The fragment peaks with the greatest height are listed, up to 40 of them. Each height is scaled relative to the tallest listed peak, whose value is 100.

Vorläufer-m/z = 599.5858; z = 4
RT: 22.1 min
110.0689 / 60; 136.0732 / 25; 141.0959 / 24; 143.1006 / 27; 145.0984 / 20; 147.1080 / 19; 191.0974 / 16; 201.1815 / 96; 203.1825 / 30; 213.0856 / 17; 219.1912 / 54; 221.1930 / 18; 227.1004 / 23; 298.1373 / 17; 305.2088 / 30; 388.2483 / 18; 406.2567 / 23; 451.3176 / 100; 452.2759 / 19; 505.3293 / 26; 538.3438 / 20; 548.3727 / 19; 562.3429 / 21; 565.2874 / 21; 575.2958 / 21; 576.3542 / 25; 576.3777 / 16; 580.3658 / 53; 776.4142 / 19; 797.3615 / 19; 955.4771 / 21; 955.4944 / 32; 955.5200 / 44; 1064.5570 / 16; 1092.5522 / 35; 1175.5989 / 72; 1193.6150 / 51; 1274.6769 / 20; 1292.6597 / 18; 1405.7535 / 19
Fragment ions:
| m/z | ion |
|---|---|
| 451.32 | y1 |
| 580.37 | y2 |
| 406.26 | b1 |
| 505.33 | b2 |
| 576.35 | b3 |
| 955.49 | b6 |
| 1092.55 | b7 |
| 1193.62 | b8 |
| 1292.66 | b9 |
| 1405.75 | b10 |
| 562.34 | y2-H2O |
| 1175.60 | b8-H2O |
| 1274.68 | b9-H2O |
| 548.37 | a3 |
| 1064.56 | a7 |
| 227.10 | internal PE |
| 298.14 | internal PEA |
| 110.07 | imm(H) |
| 136.07 | imm(Y) |
| 305.21 | intact tag |
Hits:
* (+304.21)-TVAYTN(+0.98)HTVLPEALEK(+304.21) (probable)
Modifications: an iTRAQ 8-plex tag on the N-terminus, deamidation on N6 and an iTRAQ 8-plex tag on K16
Elemental formula: C94[13C]14H175N25[15N]2O33
Calculated mass: 2394.3256 Da
Intensity explained: 56%
Cleavages seen: 10 of 15
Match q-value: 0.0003

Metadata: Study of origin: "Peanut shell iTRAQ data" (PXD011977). Species: Arachis hypogaea. The sample: run type: fraction series; material: shell; extract: high-pH reversed-phase peptide fraction; itraq channels: mixed treatment conditions. Peptides were generated by digestion with trypsin. Run on TripleTOF 5600.